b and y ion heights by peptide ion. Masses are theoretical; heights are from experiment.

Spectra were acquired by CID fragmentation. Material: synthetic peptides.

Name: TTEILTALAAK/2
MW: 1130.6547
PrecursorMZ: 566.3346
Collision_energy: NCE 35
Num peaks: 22
203.103 170 b(2)
218.150 70 y(2)
289.187 150 y(3)
332.145 190 b(3)
344.224 30 y(7)^2+
400.766 40 y(8)^2+
402.271 190 y(4)
445.229 330 b(4)
465.287 100 y(9)^2+
473.308 330 y(5)
515.811 120 y(10)^2+
558.313 789 b(5)
574.356 589 y(6)
659.361 120 b(6)
687.440 989 y(7)
730.398 110 b(7)
800.524 539 y(8)
843.482 110 b(8)
914.519 80 b(9)
929.567 999 y(9)
985.556 100 b(10)
1030.614 20 y(10)

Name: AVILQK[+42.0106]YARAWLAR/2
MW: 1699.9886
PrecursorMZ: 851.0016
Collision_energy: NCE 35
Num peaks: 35
246.156 40 y(2)
284.197 320 b(3)
359.240 180 y(3)
397.281 130 b(4)
422.251 20 y(7)^2+
429.758 30 b(7)^2+
503.783 130 y(8)^2+
525.340 120 b(5)
543.327 260 b(9)^2+
545.319 410 y(4)
578.846 190 b(10)^2+
588.835 140 y(9)^2+
616.357 909 y(5)
652.865 200 y(10)^2+
671.885 100 b(11)^2+
695.445 200 b(6)
709.407 350 y(11)^2+
728.427 280 b(12)^2+
763.946 130 b(13)^2+
765.949 360 y(12)^2+
772.458 160 y(6)
815.483 250 y(13)^2+
843.495 759 y(7)
858.508 70 b(7)
929.545 120 b(8)
1006.558 170 y(8)
1085.647 509 b(9)
1156.684 649 b(10)
1176.664 60 y(9)
1304.722 50 y(10)
1342.763 549 b(11)
1417.806 50 y(11)
1455.847 320 b(12)
1526.884 999 b(13)
1530.890 30 y(12)

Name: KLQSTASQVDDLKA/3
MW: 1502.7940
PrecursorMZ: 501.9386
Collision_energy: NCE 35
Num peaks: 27
218.150 42 y(2)
242.186 21 b(2)
281.148 42 y(5)^2+
331.234 149 y(3)
358.701 64 b(7)^2+
370.245 64 b(3)
394.711 42 y(7)^2+
422.730 128 b(8)^2+
438.227 64 y(8)^2+
446.261 64 y(4)
457.277 64 b(4)
472.264 404 b(9)^2+
473.746 42 y(9)^2+
529.777 64 b(10)^2+
558.325 42 b(5)
561.288 446 y(5)
567.786 42 y(11)^2+
587.291 64 b(11)^2+
629.362 191 b(6)
631.815 213 y(12)^2+
643.833 191 b(12)^2+
660.356 298 y(6)
707.880 425 b(13)^2+
716.394 64 b(7)
788.415 21 y(7)
844.452 106 b(8)
875.447 999 y(8)

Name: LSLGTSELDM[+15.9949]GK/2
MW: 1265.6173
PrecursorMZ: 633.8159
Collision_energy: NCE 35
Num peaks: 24
201.123 40 b(2)
204.134 20 y(2)
314.207 20 b(3)
351.170 130 y(3)
371.229 40 b(4)
448.705 20 y(8)^2+
466.197 220 y(4)
472.277 70 b(5)
477.216 10 y(9)^2+
533.758 999 y(10)^2+
559.309 40 b(6)
577.274 220 y(11)^2+
579.281 230 y(5)
688.351 50 b(7)
708.323 210 y(6)
795.355 569 y(7)
801.435 50 b(8)
896.403 280 y(8)
916.462 90 b(9)
953.424 689 y(9)
1063.498 30 b(10)
1066.509 200 y(10)
1120.519 10 b(11)
1153.541 50 y(11)

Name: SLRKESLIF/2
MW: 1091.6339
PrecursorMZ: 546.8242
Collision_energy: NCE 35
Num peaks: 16
166.086 61 y(1)
201.123 61 b(2)
279.170 92 y(2)
351.201 20 b(6)^2+
357.224 41 b(3)
407.743 122 b(7)^2+
446.766 102 y(7)^2+
464.285 999 b(8)^2+
485.319 51 b(4)
503.308 10 y(8)^2+
614.362 122 b(5)
701.394 51 b(6)
736.424 20 y(6)
814.478 194 b(7)
892.525 51 y(7)
927.562 92 b(8)

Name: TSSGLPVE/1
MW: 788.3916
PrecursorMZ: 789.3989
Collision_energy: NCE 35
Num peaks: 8
247.129 20 y(2)
344.182 999 y(3)
446.225 100 b(5)
457.266 20 y(4)
514.287 20 y(5)
543.277 20 b(6)
601.319 80 y(6)
642.346 260 b(7)

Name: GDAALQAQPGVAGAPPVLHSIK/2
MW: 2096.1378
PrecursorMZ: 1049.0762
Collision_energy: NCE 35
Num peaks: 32
347.229 10 y(3)
428.214 20 b(5)
484.288 30 y(4)
556.273 30 b(6)
597.372 30 y(5)
627.310 70 b(7)
755.368 120 b(8)
793.493 20 y(7)
835.473 20 y(17)^2+
890.546 480 y(8)
892.015 170 y(18)^2+
919.481 10 b(20)^2+
927.533 20 y(19)^2+
961.583 50 y(9)
963.052 160 y(20)^2+
976.023 20 b(21)^2+
1008.511 90 b(11)
1018.604 180 y(10)
1020.565 10 y(21)^2+
1079.548 50 b(12)
1089.641 230 y(11)
1136.569 10 b(13)
1188.710 20 y(12)
1207.607 170 b(14)
1245.731 40 y(13)
1342.784 999 y(14)
1470.843 50 y(15)
1500.781 10 b(17)
1541.880 100 y(16)
1613.865 20 b(18)
1669.938 20 y(17)
1750.923 30 b(19)

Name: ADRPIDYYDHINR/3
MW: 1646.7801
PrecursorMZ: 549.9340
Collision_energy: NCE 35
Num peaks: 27
175.119 20 y(1)
187.071 10 b(2)
270.156 190 y(4)^2+
277.158 10 b(5)^2+
289.162 120 y(2)
327.670 80 y(5)^2+
334.672 10 b(6)^2+
343.172 60 b(3)
402.246 280 y(3)
409.201 130 y(6)^2+
416.203 60 b(7)^2+
440.225 20 b(4)
490.733 999 y(7)^2+
497.735 40 b(8)^2+
539.305 250 y(4)
604.788 130 y(9)^2+
623.778 220 b(10)^2+
653.315 120 y(10)^2+
654.332 330 y(5)
668.336 629 b(6)
680.320 60 b(11)^2+
731.365 20 y(11)^2+
737.341 60 b(12)^2+
817.395 70 y(6)
831.400 180 b(7)
994.463 40 b(8)
1109.490 150 b(9)

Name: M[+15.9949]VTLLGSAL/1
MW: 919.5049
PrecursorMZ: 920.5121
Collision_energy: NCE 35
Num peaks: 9
460.277 30 y(5)
461.243 50 b(4)
573.361 50 y(6)
574.327 220 b(5)
631.348 120 b(6)
674.408 90 y(7)
718.380 280 b(7)
773.477 30 y(8)
789.417 999 b(8)

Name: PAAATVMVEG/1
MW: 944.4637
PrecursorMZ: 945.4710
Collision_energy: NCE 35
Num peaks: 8
311.171 50 b(4)
412.219 50 b(5)
511.287 180 b(6)
635.307 30 y(6)
642.328 340 b(7)
741.396 470 b(8)
777.381 10 y(8)
870.439 999 b(9)